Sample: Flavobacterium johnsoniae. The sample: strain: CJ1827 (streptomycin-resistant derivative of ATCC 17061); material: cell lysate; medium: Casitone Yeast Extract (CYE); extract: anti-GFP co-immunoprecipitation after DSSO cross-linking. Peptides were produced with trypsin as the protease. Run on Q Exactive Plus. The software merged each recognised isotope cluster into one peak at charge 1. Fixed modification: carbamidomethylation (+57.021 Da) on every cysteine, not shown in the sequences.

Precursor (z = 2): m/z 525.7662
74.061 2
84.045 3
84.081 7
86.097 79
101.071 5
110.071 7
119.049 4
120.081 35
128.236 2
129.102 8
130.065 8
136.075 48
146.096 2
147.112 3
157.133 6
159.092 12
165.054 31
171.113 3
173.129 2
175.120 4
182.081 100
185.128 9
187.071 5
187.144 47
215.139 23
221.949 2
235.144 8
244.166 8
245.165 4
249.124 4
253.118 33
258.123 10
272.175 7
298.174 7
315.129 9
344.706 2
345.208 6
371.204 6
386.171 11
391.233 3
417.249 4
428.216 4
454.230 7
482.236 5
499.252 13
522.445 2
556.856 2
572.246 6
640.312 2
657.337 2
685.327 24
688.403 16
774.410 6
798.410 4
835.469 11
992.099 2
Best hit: IGEQAWIAY (99%)
Modifications: none; Theoretical neutral mass: 1049.5182 Da; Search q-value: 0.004; Protein: Starch-binding associating with outer membrane (SAMN05444388_103394, A0A1M5LA70); Neutral mass: 1049.518 Da; Residues the ladder does not order: I1-G2, E3-Q4
Matched peaks: 182.081 y1, 86.097 imm L/I, 136.075 imm Y, 253.118 y2, 685.327 b6, 499.252 b5, 159.092 imm W, 258.123 internal AW, 185.128 internal IA, 315.129 internal GEQ, 371.204 internal AWI, 157.133 internal IA-CO, 101.071 imm Q, 187.071 internal GE, 798.410 b7, 428.216 b4, 171.113 b2, 84.045 imm E-H2O, 657.337 a6